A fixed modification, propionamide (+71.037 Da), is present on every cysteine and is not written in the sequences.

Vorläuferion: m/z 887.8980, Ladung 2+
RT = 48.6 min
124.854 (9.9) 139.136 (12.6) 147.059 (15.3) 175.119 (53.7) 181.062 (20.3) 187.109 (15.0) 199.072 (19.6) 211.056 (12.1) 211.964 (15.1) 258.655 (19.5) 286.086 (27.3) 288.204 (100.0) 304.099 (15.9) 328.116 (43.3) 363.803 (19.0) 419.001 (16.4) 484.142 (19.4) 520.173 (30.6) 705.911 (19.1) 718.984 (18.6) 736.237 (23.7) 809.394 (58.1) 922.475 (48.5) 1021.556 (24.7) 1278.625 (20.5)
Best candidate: (ac)-SCESSM(ox)VLGYWDIR
Certainty: near certain, 99%
Modifications: acetylation on the N-terminus and oxidation on M6 | Molecular formula: C76H115N19O26S2 | Bond coverage: 7 of 13 | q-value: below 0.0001 | From protein: Glutathione S-transferase Mu 3 (GSTM3, P21266) | Position in protein: 2-15
Annotated peaks: 175.119 y(1); 286.086 b(2)-H2O; 288.204 y(2); 304.099 b(2); 520.173 b(4); 736.237 b(6)-H2O; 809.394 y(6); 922.475 y(7); 1021.556 y(8)

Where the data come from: organism=Homo sapiens. Sample conditions: material: primary hepatic stellate cells; treatment: recombinant His-tagged TSG-6; time: 2 h; extract: anti-His tag co-immunoprecipitation. The sample was digested using trypsin. Note that the data were acquired on Orbitrap Fusion with HCD fragmentation.